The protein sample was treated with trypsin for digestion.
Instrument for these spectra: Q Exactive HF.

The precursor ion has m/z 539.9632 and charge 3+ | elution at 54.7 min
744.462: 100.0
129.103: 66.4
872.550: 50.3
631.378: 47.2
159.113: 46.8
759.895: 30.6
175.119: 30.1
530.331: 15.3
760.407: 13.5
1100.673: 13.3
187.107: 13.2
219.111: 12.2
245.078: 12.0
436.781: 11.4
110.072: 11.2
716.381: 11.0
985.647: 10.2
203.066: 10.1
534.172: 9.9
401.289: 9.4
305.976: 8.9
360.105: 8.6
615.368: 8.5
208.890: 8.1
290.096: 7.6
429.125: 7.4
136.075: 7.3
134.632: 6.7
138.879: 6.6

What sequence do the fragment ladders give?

Neutral precursor mass: 1616.868 Da, from m/z 539.9632 at charge 3+.

From the C-terminus, the y series, with water plus one proton (19.018) as its origin:
y1 175.119: +156.101 = R
y3 401.289: +226.170 = possibly L/I + L/I
y4 530.331: +129.042 = E
y5 631.378: +101.047 = T
y6 744.462: +113.084 = L/I
y7 872.550: +128.088 = K
y8 985.647: +113.097 = L/I
y9 1100.673: +115.026 = D
Remainder from the last y ion to MH+: 517.20 = an unread stretch

From these steps alone: [517.20]DLKLTE[226.170]R. Leu and Ile weigh the same, so both are written L.

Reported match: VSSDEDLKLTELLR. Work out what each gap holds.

517.20: VSSDE, 517.202 by calculation
226.170: LL, 226.168 by calculation
Whole peptide: calculated 1616.862 Da, measured 1616.868.

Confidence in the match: 99%
Matched peaks:
175.119	y1
401.289	y3
530.331	y4
631.378	y5
744.462	y6
872.550	y7
436.781	y7^2
985.647	y8
1100.673	y9
615.368	y10^2
716.381	y12^2
759.895	y13^2
187.107	b2
159.113	a2
203.066	internal SD
245.078	internal DE
290.096	internal SSD
360.105	internal DED